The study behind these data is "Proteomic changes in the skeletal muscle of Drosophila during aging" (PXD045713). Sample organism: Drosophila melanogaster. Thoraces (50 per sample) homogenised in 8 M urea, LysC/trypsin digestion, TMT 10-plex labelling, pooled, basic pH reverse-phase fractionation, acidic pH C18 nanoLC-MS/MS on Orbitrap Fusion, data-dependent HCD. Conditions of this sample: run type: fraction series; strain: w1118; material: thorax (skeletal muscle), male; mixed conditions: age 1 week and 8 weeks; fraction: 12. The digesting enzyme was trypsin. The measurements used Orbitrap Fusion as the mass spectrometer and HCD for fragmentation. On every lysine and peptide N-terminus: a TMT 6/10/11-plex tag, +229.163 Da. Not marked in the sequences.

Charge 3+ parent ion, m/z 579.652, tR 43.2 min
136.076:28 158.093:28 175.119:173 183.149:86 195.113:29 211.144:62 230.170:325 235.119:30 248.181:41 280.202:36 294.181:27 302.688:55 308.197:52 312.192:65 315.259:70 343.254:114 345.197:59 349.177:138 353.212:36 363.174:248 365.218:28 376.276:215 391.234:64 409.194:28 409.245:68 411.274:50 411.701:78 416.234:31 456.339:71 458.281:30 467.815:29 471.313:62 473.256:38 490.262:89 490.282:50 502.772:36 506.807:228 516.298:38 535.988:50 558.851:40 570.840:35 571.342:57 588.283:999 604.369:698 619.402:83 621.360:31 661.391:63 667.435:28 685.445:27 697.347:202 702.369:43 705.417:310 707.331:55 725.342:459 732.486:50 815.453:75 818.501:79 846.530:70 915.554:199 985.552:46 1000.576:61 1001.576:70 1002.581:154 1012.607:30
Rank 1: DAGDHPPITPMK
Confidence in the match: almost certain, 99%
Chemical formula: C71[13C]8H127N17[15N]2O22S | Share of listed intensity explained: 69% | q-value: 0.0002 | Observed mass: 1735.934 Da | Order not fixed by the main ion series: P10-M11
Fragment matches:
m/z 376.276: y(1) +K
m/z 604.369: y(3) +PM
m/z 302.688: y(3)²⁺
m/z 705.417: y(4) +T
m/z 353.212: y(4)²⁺
m/z 818.501: y(5) +I
m/z 915.554: y(6) +P
m/z 458.281: y(6)²⁺
m/z 1012.607: y(7) +P
m/z 506.807: y(7)²⁺
m/z 345.197: b(1) +D
m/z 416.234: b(2) +A
m/z 473.256: b(3) +G
m/z 588.283: b(4) +D
m/z 725.342: b(5) +H
m/z 363.174: b(5)²⁺
m/z 411.701: b(6)²⁺ +P
m/z 707.331: b(5)-H2O
m/z 697.347: a(5)
m/z 183.149: int PI-CO
m/z 195.113: int PP
m/z 211.144: int PI
m/z 235.119: int HP
m/z 294.181: int PIT-H2O
m/z 308.197: int PPI
m/z 312.192: int PIT
m/z 409.245: int PPIT
m/z 230.170: tag ion